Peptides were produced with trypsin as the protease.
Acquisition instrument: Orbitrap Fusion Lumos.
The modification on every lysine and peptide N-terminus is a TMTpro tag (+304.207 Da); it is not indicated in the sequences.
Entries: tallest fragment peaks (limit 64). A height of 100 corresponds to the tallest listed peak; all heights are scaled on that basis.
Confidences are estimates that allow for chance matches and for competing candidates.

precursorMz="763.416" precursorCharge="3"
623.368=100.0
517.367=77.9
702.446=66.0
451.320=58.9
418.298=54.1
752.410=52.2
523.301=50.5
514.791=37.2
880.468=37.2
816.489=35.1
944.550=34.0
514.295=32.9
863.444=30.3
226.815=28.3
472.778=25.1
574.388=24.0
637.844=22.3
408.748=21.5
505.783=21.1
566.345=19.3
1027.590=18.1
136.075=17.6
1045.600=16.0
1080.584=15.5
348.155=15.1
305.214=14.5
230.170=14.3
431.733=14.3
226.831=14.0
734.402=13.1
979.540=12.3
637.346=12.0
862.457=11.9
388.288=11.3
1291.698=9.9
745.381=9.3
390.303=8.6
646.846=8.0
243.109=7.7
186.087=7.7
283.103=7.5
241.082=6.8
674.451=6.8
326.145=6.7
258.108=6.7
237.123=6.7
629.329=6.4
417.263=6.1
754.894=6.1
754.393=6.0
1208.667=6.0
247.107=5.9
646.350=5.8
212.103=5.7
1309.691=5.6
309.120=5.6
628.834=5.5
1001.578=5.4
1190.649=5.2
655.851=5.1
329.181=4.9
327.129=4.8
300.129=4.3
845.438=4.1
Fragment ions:
451.32 y(1)
566.35 y(2)
623.37 y(3)
752.41 y(4)
880.47 y(5)
979.54 y(6)
1080.58 y(7)
418.30 b(1)
517.37 b(2)
574.39 b(3)
702.45 b(4)
816.49 b(5)
944.55 b(6)
1045.60 b(7)
1208.67 b(8)
734.40 y(4)-H2O
862.46 y(5)-H2O
863.44 y(5)-NH3
431.73 y(5)-H2O++
1027.59 b(7)-H2O
1190.65 b(8)-H2O
1291.70 b(9)-H2O
390.30 a(1)
674.45 a(4)
186.09 int(GQ)
243.11 int(QN)
258.11 int(QE)
300.13 int(GQN)
329.18 int(TVQ)
136.08 imm. Y
305.21 tag ion
Top hit: LVGQNQTYTVQEGDK
Conf.: 0.99
Modifications: only the fixed ones | Molecular formula: C87[13C]14H164N22[15N]4O33 | Explained intensity: 65% | Cleavages seen: 14 of 14